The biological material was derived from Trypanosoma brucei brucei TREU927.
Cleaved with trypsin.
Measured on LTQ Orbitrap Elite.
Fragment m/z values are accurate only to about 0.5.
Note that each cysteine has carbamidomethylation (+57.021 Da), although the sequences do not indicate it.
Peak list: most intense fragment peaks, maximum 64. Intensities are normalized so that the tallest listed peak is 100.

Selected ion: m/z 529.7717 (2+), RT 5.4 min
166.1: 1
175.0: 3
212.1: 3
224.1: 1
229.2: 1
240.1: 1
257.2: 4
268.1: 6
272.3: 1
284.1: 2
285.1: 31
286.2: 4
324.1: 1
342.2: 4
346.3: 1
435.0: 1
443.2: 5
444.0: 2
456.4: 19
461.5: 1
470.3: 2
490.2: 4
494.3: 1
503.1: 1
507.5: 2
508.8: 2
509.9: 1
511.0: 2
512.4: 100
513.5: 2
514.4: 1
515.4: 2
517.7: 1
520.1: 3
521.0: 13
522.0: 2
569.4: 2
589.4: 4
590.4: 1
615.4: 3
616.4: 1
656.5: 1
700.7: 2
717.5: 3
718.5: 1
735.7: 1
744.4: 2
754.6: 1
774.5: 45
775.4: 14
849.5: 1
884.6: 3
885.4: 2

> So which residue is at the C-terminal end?
Arginine, R.

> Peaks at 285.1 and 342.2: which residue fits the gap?
The residue matching the gap of 57.1 is glycine (G), residue mass 57.0.

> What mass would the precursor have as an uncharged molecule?
Take the m/z, subtract 1.00728, multiply what remains by 2, and you get 1057.529 Da.

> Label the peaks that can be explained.
  175.0 y1 +R
  490.2 y4 +TVD
  589.4 y5 +V
  717.5 y6 +Q
  774.5 y7 +G
  456.4 y8++ +H
  285.1 b2 +FH
  342.2 b3 +G
  569.4 b5 +QV
  884.6 b8 +TVD
  268.1 b2-NH3
  257.2 a2
  521.0 precursor-H2O++
  590.4 y5 isotope
  718.5 y6 isotope
  775.4 y7 isotope

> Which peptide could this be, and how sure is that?
FHGQVTVDR
How sure: 99%

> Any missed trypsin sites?
No missed sites.

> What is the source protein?
Uncharacterized protein (Tb10.6k15.2640, Q38AH3), residues 61 to 69.